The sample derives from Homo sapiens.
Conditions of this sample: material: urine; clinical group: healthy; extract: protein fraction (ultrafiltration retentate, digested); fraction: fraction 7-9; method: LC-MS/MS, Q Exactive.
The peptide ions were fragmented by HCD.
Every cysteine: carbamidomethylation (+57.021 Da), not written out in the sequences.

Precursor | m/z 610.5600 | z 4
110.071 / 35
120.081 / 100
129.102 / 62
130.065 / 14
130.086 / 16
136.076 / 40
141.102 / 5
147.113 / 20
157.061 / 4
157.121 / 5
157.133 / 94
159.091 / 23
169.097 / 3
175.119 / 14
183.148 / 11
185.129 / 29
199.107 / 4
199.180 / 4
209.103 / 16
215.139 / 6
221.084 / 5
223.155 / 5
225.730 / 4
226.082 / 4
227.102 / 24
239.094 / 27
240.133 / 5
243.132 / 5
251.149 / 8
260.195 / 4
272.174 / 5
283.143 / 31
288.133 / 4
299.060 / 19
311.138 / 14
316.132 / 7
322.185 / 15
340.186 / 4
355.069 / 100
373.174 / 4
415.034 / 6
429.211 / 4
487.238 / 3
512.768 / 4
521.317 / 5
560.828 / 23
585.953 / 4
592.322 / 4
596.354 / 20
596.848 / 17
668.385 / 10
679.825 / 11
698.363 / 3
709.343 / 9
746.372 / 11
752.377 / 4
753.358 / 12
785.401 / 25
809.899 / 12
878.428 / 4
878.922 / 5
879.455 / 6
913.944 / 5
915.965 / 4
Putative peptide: ALEWLAHIFSNDEKSYSTSLK, confident
Modified residues: none | Chemical formula: C111H167N27O35 | Cleavages seen: 11 of 20 | Neutral mass: 2438.211 Da
What each peak is: 110.071 H immonium, 120.081 F immonium, 129.102 y1-H2O, 130.086 y1-NH3, 136.076 Y immonium, 147.113 y1, 157.133 a2, 159.091 W immonium, 185.129 b2, 209.103 int AH, 215.139 int LE-CO, 223.155 int HI-CO, 243.132 int LE, 251.149 int HI, 260.195 y2, 322.185 int LAH, 429.211 int LEW, 512.768 y9-H2O(2+), 585.953 y15(3+), 679.825 y12(2+), 698.363 y6, 709.343 y18(3+), 752.377 y19(3+), 753.358 y13(2+), 785.401 y7, 809.899 y14(2+), 878.428 y15(2+), 878.922 y15(2+) 13C, 913.944 y16(2+)